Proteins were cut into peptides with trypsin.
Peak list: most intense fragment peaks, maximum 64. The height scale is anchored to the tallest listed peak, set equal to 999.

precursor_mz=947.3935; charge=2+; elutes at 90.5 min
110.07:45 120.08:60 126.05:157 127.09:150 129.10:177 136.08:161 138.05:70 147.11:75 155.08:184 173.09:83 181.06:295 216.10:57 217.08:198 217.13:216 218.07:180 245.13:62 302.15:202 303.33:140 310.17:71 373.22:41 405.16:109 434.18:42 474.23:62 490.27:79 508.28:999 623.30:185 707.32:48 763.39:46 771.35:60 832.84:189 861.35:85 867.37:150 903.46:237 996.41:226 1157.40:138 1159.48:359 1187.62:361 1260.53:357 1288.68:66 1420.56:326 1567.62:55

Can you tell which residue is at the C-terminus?
Lysine, i.e. K.

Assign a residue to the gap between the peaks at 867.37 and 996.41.
Between the peaks lies a gap of 129.04, matching glutamate (E), for which the residue mass is 129.04.

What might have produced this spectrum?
{"TAGPFC(cam)TYEEDDPTYK": "secure"}

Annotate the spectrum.
imm. F	120.08
y1-H2O	129.10
imm. Y	136.08
y1	147.11
b2-H2O	155.08
b2	173.09
internal PF-CO	217.13
internal PF	245.13
internal GPF	302.15
y2	310.17
internal PFC(cam)	405.16
b5	474.23
y4-H2O	490.27
y4	508.28
y5	623.30
y13²⁺	832.84
y14²⁺	861.35
y7	867.37
y8	996.41
y9	1159.48
y10	1260.53
y11	1420.56
y12	1567.62

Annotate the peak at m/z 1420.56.
The m/z 1420.56 peak is y11, meaning the last 11 residues (CTYEEDDPTYK), charge 1+.

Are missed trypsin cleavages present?
None were missed.

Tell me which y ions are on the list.
y1, y2, y4, y5, y7, y8, y9, y10, y11, y12, y13 and y14.